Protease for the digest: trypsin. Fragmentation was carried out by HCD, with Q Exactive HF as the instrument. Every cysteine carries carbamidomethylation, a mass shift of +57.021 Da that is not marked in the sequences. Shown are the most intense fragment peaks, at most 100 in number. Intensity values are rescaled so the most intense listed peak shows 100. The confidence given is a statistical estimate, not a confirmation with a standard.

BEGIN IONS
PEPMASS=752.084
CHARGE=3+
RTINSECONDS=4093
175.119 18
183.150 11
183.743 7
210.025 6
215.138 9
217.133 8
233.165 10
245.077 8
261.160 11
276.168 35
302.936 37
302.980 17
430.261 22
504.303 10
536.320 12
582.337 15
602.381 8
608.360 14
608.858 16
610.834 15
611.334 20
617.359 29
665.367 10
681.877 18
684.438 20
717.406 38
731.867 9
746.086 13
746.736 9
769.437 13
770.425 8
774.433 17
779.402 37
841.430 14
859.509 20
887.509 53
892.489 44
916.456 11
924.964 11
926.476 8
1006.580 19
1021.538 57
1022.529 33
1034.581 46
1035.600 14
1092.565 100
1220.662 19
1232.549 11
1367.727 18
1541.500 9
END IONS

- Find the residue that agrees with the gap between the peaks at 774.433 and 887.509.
  The residue mass of leucine or isoleucine (L/I) is 113.084, which matches the gap of 113.076.

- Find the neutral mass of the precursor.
  Evaluating 3 × (m/z − 1.00728) gives 2253.230 Da.

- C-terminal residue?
  R = arginine.

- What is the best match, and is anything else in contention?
  - RKFVADGIFKAELNEFLTR | 99%

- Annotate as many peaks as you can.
  175.119 y1, 215.138 internal LT, 233.165 internal IF-CO, 261.160 internal IF, 276.168 y2, 536.320 y4, 602.381 b5, 608.360 b11-H2O 2+, 608.858 b11-H2O 2+ 13C, 610.834 y10 2+, 611.334 y10 2+ 13C, 617.359 b11 2+, 665.367 y5, 681.877 b12 2+, 717.406 b6, 746.086 precursor-H2O 3+, 769.437 y13 2+, 774.433 b7, 779.402 y6, 887.509 b8, 892.489 y7, 1006.580 a9, 1021.538 y8, 1034.581 b9, 1092.565 y9, 1220.662 y10, 1367.727 y11

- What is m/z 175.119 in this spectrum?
  m/z 175.119 is assigned as y1, that is, the last residue (R), charge 1+.

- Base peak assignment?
  m/z 1092.565 is labelled y9, which refers to the last 9 residues (AELNEFLTR), charge 1+.

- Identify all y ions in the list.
  y1, y2, y4, y5, y6, y7, y8, y9, y10, y11 and y13.

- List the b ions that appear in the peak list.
  b5, b6, b7, b8, b9, b11 and b12.